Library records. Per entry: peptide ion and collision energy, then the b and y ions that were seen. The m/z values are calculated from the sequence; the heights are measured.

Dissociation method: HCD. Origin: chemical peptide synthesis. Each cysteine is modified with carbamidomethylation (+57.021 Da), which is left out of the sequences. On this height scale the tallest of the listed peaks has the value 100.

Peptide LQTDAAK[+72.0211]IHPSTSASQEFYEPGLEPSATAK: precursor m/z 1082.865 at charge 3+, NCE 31
147.113 = 4 = y1, 218.150 = 2 = y2
242.150 = 25 = b2, 319.198 = 3 = y3
343.198 = 5 = b3, 390.235 = 1 = y4
458.225 = 3 = b4, 477.267 = 1 = y5
485.764 = 31 = y10 2+, 529.262 = 3 = b5
574.309 = 33 = b10 2+, 574.320 = 33 = y6
600.299 = 2 = b6, 703.362 = 12 = y7
747.383 = 3 = b14 2+, 790.899 = 1 = b15 2+
800.415 = 3 = b7, 816.446 = 6 = y8
873.468 = 9 = y9, 913.499 = 3 = b8
919.450 = 9 = b17 2+, 970.520 = 100 = y10
992.984 = 2 = b18 2+, 1050.558 = 5 = b9
1099.018 = 5 = y21 2+, 1099.563 = 13 = y11
1139.037 = 4 = b20 2+, 1167.548 = 3 = y22 2+
1262.626 = 14 = y12, 1272.616 = 1 = b23 2+
1324.148 = 1 = y24 2+, 1335.690 = 1 = b12
1359.667 = 2 = y25 2+, 1385.664 = 1 = b25 2+
1409.695 = 6 = y13, 1452.698 = 2 = y27 2+
1503.222 = 4 = y28 2+, 1538.737 = 1 = y14
1550.741 = 2 = b29 2+, 1580.792 = 1 = b15

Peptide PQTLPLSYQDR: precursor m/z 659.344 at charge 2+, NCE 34
175.119 = 24 = y1, 226.119 = 34 = b2
290.146 = 1 = y2, 327.166 = 34 = b3
418.204 = 1 = y3, 439.722 = 7 = y7 2+
440.250 = 4 = b4, 581.268 = 2 = y4
668.300 = 8 = y5, 781.384 = 5 = y6
878.437 = 100 = y7, 991.521 = 16 = y8
1092.568 = 46 = y9, 1220.627 = 6 = y10

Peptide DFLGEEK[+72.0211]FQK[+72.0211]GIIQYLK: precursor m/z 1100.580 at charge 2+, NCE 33
147.113 = 66 = y1, 260.197 = 100 = y2
263.103 = 77 = b2, 376.187 = 22 = b3
423.260 = 50 = y3, 433.208 = 14 = b4
551.319 = 43 = y4, 664.403 = 45 = y5
834.508 = 64 = y7, 1034.625 = 29 = y8
1309.751 = 27 = y10

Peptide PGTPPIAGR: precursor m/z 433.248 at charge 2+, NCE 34
155.081 = 59 = b2, 175.119 = 53 = y1
232.140 = 8 = y2, 256.129 = 24 = b3
257.161 = 24 = y5 2+, 303.178 = 13 = y3
305.687 = 56 = y6 2+, 416.262 = 18 = y4
513.314 = 100 = y5, 610.367 = 94 = y6
711.415 = 8 = y7, 768.436 = 37 = y8

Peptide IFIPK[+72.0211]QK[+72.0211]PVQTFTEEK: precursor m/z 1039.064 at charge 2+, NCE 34
147.113 = 6 = y1, 261.160 = 71 = b2
276.155 = 9 = y2, 374.244 = 3 = b3
405.198 = 5 = y3, 506.246 = 14 = y4
598.358 = 8 = b9 2+, 653.314 = 9 = y5
754.362 = 17 = y6, 803.920 = 3 = y12 2+
852.446 = 37 = y13 2+, 882.420 = 14 = y7
908.988 = 4 = y14 2+, 981.489 = 5 = y8
1078.542 = 100 = y9, 1278.658 = 28 = y10
1406.716 = 16 = y11, 1606.832 = 4 = y12
1703.885 = 24 = y13